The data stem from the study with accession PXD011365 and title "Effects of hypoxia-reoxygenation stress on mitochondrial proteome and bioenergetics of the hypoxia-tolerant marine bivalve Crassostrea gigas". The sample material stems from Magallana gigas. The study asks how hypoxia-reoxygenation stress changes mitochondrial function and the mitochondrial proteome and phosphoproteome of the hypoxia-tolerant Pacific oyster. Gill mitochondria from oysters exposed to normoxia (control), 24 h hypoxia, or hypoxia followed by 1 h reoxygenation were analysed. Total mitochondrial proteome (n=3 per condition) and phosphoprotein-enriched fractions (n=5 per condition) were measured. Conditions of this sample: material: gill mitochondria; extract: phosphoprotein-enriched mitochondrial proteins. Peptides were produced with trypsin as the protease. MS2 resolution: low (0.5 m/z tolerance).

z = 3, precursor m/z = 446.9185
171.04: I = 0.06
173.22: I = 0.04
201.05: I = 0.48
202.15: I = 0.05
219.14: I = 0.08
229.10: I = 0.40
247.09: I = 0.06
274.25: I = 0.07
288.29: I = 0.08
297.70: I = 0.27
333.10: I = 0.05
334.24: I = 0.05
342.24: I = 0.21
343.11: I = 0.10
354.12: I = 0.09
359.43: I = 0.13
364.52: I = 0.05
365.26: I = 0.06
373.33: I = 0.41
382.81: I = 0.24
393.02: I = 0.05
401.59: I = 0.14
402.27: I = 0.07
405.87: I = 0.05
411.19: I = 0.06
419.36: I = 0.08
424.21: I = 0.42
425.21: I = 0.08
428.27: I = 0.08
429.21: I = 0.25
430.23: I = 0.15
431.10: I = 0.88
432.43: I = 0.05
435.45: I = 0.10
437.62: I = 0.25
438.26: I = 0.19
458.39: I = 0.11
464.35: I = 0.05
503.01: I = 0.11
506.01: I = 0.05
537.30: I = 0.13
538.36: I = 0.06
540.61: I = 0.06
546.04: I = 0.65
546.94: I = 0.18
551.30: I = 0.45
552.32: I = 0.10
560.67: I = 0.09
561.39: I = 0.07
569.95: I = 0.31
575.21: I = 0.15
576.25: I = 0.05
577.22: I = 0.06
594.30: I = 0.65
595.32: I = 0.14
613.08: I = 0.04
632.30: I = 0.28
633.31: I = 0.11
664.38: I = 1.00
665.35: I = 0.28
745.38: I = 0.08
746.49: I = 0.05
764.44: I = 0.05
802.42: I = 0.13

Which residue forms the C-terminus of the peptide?
K = lysine.

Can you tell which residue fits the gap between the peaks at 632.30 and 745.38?
gap=113.08; residue=leucine or isoleucine (L/I); residue mass=113.08

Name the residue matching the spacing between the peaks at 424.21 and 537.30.
The residue matching the gap of 113.09 is leucine or isoleucine (L/I), residue mass 113.08.

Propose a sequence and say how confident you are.
SLQFVGLGLYNK 99%

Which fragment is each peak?
201.05 b2
297.70 y5^2+
354.12 y6^2+
373.33 b7^2+
382.81 y7^2+
401.59 b8^2+
424.21 y3
425.21 y3 isotope
432.43 y8^2+
458.39 b9^2+
506.01 y9^2+
537.30 y4
538.36 y4 isotope
569.95 y10^2+
575.21 b5
594.30 y5
595.32 y5 isotope
632.30 b6
633.31 b6 isotope
745.38 b7
746.49 b7 isotope
764.44 y7
802.42 b8

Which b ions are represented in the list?
b2, b5, b6, b7, b8 and b9.

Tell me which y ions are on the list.
y3, y4, y5, y6, y7, y8, y9 and y10.